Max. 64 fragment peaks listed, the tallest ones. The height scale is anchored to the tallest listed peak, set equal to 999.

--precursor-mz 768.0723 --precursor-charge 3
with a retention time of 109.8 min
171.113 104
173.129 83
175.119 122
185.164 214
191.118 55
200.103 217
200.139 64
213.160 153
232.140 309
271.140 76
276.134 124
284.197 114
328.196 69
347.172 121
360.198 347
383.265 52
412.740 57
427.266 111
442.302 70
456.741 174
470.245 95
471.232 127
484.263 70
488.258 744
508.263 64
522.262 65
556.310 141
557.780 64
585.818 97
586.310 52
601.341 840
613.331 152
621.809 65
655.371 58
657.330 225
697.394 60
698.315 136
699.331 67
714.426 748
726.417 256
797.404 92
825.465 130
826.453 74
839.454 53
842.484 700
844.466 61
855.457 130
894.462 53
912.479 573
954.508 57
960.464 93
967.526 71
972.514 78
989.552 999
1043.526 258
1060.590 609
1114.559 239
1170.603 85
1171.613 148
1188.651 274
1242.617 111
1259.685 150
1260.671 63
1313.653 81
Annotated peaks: 171.113 (GI internal); 175.119 (y1); 200.103 (b3); 200.139 (AK internal); 232.140 (y2); 271.140 (AQA internal); 276.134 (FQ internal); 328.196 (b4); 347.172 (QAF internal); 360.198 (y3); 427.266 (b5); 456.741 (b10^2+); 470.245 (y4-H2O); 471.232 (y4-NH3); 488.258 (y4); 522.262 (b11^2+); 556.310 (b6); 557.780 (b12^2+); 586.310 (y10-NH3^2+); 601.341 (y5); 613.331 (b7); 621.809 (b13^2+); 657.330 (b14^2+); 697.394 (y6-NH3); 714.426 (y6); 726.417 (b8); 825.465 (y7-NH3); 842.484 (y7); 855.457 (b9); 894.462 (b10-H2O); 912.479 (b10); 989.552 (y8); 1043.526 (b11); 1060.590 (y9); 1114.559 (b12); 1171.613 (y10-NH3); 1188.651 (y10); 1242.617 (b13); 1259.685 (y11); 1313.653 (b14)
Possible sequences:
1. AGAKVEGIEGMAQAFQLIQQGR [99%]
Modified residues: none | Theoretical neutral mass: 2301.1899 Da | Mass error: +2.2 ppm | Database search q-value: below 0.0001 | Precursor neutral mass: 2301.195 Da | Residues whose order the peaks leave open: A1-A3

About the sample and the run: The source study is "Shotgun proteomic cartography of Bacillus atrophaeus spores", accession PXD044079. The biological source of the sample is Bacillus atrophaeus ATCC 9372. Conditions of this sample: strain: ATCC 9372; material: spores; extract: SDS-PAGE single band, trypsin digest. Cleaved with trypsin. Measured on Q Exactive HF.